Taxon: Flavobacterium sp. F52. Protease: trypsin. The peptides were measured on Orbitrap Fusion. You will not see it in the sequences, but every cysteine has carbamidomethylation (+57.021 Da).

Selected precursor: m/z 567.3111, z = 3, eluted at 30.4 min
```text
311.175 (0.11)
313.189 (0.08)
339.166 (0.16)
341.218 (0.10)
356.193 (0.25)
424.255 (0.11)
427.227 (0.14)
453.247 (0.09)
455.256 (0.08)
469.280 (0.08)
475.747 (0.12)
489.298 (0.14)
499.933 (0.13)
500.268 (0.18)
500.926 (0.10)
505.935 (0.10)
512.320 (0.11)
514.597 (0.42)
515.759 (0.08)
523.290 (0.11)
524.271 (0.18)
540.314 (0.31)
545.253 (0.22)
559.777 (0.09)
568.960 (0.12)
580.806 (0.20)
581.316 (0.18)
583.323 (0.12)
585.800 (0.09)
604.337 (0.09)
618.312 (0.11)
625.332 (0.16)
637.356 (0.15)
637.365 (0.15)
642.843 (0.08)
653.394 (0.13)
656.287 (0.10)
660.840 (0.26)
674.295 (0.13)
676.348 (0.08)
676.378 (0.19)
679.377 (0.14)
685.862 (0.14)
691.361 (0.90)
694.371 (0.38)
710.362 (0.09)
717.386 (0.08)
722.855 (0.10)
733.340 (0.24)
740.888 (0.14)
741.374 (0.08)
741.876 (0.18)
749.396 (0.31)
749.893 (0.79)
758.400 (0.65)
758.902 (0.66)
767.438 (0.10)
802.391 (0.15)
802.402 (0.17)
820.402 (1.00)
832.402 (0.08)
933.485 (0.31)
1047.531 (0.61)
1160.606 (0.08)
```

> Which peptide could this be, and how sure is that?
AIQNLINIESDDKVK [99%]

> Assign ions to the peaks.
313.189,b3
341.218,int NLI
356.193,int IQN
427.227,b4
455.256,int NLIN
489.298,y4
505.935,y13 3+
512.320,a5
515.759,y9-NH3 2+
523.290,b5-NH3
524.271,y9 2+
540.314,b5
580.806,y10 2+
604.337,y5
637.356,y11 2+
653.394,b6
685.862,y12-NH3 2+
691.361,y6
694.371,y12 2+
749.396,y13-H2O 2+
749.893,y13-NH3 2+
758.400,y13 2+
758.902,y13 2+ isotope
767.438,b7
802.391,y7-H2O
820.402,y7
933.485,y8
1047.531,y9
1160.606,y10